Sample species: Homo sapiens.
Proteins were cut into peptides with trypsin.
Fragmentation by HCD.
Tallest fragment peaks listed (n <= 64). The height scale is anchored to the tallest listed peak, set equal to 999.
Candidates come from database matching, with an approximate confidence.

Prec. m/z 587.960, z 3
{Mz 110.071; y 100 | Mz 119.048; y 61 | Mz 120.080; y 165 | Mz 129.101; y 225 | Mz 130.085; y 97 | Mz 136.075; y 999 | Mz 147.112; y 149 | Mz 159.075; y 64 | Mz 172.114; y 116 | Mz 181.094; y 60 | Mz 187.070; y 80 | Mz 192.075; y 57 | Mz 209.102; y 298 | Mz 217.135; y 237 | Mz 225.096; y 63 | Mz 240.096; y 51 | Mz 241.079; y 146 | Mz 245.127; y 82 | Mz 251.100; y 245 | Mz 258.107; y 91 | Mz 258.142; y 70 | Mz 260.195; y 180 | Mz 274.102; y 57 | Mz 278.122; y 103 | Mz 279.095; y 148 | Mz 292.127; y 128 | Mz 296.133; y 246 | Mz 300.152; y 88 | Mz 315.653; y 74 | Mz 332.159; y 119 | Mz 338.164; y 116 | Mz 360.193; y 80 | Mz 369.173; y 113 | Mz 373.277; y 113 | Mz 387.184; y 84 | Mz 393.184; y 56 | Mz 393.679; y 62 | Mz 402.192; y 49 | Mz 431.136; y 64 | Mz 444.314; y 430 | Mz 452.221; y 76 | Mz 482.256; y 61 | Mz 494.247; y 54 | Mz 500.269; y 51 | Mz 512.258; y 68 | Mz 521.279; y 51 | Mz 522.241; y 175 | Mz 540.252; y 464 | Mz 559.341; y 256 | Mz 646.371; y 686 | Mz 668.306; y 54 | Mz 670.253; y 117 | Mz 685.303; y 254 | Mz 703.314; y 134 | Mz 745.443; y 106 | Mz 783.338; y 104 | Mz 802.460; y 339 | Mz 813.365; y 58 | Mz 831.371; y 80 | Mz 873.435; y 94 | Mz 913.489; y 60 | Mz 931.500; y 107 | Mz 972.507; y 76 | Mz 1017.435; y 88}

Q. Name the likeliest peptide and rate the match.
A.
  AHSPFYQEGVSN[+0.9840]ALLK, confident

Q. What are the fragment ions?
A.
ion	m/z
Imm-H	110.071
Imm-F	120.080
y1-18	129.101
y1-17	130.085
Imm-Y	136.075
y1	147.112
int(EG-28)	159.075
int(EG)	187.070
b2	209.102
int(HS)	225.096
int(QE-18)	240.096
int(PF)	245.127
int(QE)	258.107
y2	260.195
int(SN[+0.9840]A)	274.102
b3-18	278.122
int(YQ)	292.127
b3	296.133
int(N[+0.9840]AL)	300.152
int(SPF)	332.159
y3	373.277
int(SN[+0.9840]AL)	387.184
b4	393.184
y4	444.314
a5	512.258
y10-18^2	521.279
b5-18	522.241
b5	540.252
y5	559.341
y6	646.371
b6-18	685.303
b6	703.314
y7	745.443
y8	802.460
b7-18	813.365
b7	831.371
y9-18	913.489
y9	931.500
b9	1017.435